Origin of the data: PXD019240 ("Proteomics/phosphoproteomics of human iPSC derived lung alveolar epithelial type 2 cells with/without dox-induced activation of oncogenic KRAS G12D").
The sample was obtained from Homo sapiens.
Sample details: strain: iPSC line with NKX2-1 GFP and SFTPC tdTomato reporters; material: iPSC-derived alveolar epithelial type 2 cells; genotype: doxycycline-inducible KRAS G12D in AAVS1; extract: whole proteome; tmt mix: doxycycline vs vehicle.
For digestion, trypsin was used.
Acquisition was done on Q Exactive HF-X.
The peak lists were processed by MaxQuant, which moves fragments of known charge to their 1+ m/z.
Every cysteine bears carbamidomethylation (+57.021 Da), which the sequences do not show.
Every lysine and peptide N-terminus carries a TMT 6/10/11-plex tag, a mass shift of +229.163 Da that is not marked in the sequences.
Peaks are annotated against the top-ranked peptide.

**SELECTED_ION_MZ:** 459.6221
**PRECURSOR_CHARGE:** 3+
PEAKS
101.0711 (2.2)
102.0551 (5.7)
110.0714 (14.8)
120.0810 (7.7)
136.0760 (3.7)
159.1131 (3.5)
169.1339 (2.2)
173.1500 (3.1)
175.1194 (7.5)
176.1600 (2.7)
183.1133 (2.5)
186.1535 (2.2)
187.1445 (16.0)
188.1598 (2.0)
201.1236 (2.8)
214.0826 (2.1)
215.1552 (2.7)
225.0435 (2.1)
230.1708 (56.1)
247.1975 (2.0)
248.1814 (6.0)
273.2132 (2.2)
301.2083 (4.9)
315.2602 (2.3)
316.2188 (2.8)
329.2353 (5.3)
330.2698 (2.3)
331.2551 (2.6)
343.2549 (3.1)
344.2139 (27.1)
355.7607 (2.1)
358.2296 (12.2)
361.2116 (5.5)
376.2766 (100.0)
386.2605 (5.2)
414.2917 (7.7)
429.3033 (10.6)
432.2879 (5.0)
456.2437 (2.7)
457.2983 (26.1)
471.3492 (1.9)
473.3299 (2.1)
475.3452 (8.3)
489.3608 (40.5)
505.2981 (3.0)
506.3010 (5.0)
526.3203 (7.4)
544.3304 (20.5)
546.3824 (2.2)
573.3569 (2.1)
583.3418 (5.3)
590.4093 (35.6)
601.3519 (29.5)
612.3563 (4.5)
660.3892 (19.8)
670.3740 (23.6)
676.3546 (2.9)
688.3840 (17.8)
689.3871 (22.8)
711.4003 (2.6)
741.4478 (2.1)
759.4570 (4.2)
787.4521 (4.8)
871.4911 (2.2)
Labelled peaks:
| m/z | ion |
|---|---|
| 376.28 | y1+ |
| 489.36 | y2+ |
| 590.41 | y3+ |
| 344.21 | b1+ |
| 457.30 | b2+ |
| 544.33 | b3+ |
| 601.35 | b4+ |
| 688.38 | b5+ |
| 787.45 | b6+ |
| 471.35 | y2-H2O+ |
| 526.32 | b3-H2O+ |
| 583.34 | b4-H2O+ |
| 670.37 | b5-H2O+ |
| 316.22 | a1+ |
| 429.30 | a2+ |
| 573.36 | a4+ |
| 660.39 | a5+ |
| 759.46 | a6+ |
| 183.11 | internal IS-H2O |
| 201.12 | internal IS |
| 230.17 | intact tag |
ID: NISGSVTLK
Certainty: almost certain
Formula: C55[13C]8H111N13[15N]2O18 | Monoisotopic mass: 1375.8441 Da | Mass error: +0.3 ppm | Bond coverage: 8 of 8